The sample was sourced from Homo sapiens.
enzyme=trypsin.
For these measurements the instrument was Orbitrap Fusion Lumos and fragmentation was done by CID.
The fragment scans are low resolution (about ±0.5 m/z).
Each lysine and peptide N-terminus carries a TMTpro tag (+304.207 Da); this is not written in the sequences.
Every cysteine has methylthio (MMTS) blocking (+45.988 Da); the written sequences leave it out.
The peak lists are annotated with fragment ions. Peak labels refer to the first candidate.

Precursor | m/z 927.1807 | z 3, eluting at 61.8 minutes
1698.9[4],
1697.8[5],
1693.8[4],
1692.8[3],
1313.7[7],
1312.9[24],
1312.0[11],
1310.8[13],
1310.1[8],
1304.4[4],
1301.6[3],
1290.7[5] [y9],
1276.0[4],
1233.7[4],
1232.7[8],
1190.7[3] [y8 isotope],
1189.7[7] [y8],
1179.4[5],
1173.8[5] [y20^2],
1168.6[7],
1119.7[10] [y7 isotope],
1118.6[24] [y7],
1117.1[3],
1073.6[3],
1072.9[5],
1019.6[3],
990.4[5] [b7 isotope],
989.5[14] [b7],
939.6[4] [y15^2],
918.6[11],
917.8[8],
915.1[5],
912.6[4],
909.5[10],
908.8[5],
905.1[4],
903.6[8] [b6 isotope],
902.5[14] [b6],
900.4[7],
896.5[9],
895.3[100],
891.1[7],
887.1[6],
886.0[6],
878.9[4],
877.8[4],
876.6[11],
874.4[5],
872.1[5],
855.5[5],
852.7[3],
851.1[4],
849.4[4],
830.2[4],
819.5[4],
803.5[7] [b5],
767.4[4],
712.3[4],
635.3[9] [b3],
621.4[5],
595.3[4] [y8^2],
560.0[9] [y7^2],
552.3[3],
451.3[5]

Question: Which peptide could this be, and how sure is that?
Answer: ENSPAVSPTTNSTAPFGLKPR
Chance of being right: 99%

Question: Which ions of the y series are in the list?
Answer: y7, y8, y9, y15 and y20.